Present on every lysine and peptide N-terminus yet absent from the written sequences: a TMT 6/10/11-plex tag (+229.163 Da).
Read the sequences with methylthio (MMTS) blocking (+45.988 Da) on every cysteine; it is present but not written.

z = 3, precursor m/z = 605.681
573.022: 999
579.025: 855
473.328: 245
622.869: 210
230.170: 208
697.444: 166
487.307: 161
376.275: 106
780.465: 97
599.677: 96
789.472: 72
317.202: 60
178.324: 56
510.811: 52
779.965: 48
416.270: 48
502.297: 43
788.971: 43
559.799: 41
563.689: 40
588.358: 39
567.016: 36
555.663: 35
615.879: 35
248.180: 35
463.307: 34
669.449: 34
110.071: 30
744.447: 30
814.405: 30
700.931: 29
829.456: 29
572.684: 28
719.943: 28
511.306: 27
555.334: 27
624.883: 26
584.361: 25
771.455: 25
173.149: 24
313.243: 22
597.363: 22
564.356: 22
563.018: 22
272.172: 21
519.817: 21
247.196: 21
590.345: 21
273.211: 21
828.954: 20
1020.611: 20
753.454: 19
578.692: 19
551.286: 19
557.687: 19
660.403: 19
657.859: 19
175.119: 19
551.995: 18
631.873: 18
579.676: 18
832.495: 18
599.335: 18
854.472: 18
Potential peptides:
1) SVAPLPPQRS[Phospho]PK | 0.99
Monoisotopic mass: 1814.0221 Da
Bonds covered: 8 of 11
Protein: Rhotekin (Rtkn, Q8C6B2)
Measured neutral mass: 1814.021 Da
Peak labels:
573.022: 999 <precursor-H3PO4(3+)>
579.025: 855 <?>
473.328: 245 <y2>
622.869: 210 <b10-H3PO4(2+)>
230.170: 208 <whole tag>
697.444: 166 <b5>
487.307: 161 <b3>
376.275: 106 <y1>
780.465: 97 <?>
599.677: 96 <precursor-H2O(3+)>
789.472: 72 <?>
317.202: 60 <b1>
178.324: 56 <?>
510.811: 52 <y7-H3PO4(2+)>
779.965: 48 <?>
416.270: 48 <b2>
502.297: 43 <?>
788.971: 43 <?>
559.799: 41 <y7(2+)>
563.689: 40 <?>
588.358: 39 <b9(2+)>
567.016: 36 <?>
555.663: 35 <?>
615.879: 35 <y9-H3PO4(2+)>
248.180: 35 <?>
463.307: 34 <?>
669.449: 34 <a5>
110.071: 30 <?>
744.447: 30 <?>
814.405: 30 <?>
700.931: 29 <y11-H3PO4(2+)>
829.456: 29 <?>
572.684: 28 <?>
719.943: 28 <?>
511.306: 27 <?>
555.334: 27 <?>
624.883: 26 <?>
584.361: 25 <b4>
771.455: 25 <?>
173.149: 24 <?>
313.243: 22 <?>
597.363: 22 <?>
564.356: 22 <?>
563.018: 22 <?>
272.172: 21 <?>
519.817: 21 <?>
247.196: 21 <?>
590.345: 21 <?>
273.211: 21 <?>
828.954: 20 <?>
1020.611: 20 <y7-H3PO4>
753.454: 19 <?>
578.692: 19 <?>
551.286: 19 <y7-NH3(2+)>
557.687: 19 <?>
660.403: 19 <?>
657.859: 19 <?>
175.119: 19 <?>
551.995: 18 <?>
631.873: 18 <?>
579.676: 18 <?>
832.495: 18 <?>
599.335: 18 <?>
854.472: 18 <?>

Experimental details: The sample material stems from Mus musculus. Sample conditions: strain: C57BL/6J; material: quadriceps muscle; extract: TiO2 phosphopeptide enrichment (acetyl-lysine flow-through); sex: female; mixed groups: young, aged, aged + Corylin, pooled reference. Digestion enzyme: trypsin. The instrument was Orbitrap Fusion Lumos.